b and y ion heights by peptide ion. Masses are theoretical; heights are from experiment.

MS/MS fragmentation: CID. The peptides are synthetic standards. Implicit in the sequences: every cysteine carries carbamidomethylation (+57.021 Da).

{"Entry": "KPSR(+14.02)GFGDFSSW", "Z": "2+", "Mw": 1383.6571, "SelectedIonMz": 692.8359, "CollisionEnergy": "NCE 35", "MZ": [205.097,226.155,292.129,344.200,379.161,430.225,483.304,503.759,526.230,536.746,540.325,547.275,580.262,590.791,628.788,641.257,687.394,698.278,744.415,845.346,859.442,902.368,1006.510,1072.485,1093.542,1159.517,1180.575,1256.569], "i": [5,5,27,1,3,7,9,20,24,1,2,49,2,98,35,3,4,2,6,2,100,5,19,4,10,26,4,31], "ion": ["y1+","b2+","y2+","b6++","y3+","b8++","b4+","b9++","y4+","y9++","b5+","b10++","y10++","b11++","y11++","y5+","b6+","y6+","b7+","y7+","b8+","y8+","b9+","y9+","b10+","y10+","b11+","y11+"]}

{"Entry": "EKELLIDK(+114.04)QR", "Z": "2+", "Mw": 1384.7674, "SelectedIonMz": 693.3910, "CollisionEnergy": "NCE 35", "MZ": [258.145,303.178,387.187,421.237,443.759,500.271,542.306,545.315,564.822,606.335,613.356,628.870,660.342,726.440,773.426,841.467,886.510,999.595,1083.604,1128.637,1211.663], "i": [7,8,10,2,2,8,2,63,4,3,18,22,100,13,90,31,53,26,5,31,5], "ion": ["b2+","y2+","b3+","b7++","y6++","b4+","b8++","y3+","y8++","b9++","b5+","y9++","y4+","b6+","y5+","b7+","y6+","y7+","b8+","y8+","b9+"]}

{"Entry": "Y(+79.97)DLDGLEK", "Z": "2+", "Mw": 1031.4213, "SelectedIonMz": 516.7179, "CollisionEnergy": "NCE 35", "MZ": [147.113,276.155,359.064,389.239,395.203,446.261,472.148,561.288,587.175,644.196,674.372,757.280,789.399,886.323], "i": [3,28,36,4,10,56,24,90,31,2,93,24,100,34], "ion": ["y1+","y2+","b2+","y3+","y7++","y4+","b3+","y5+","b4+","b5+","y6+","b6+","y7+","b7+"]}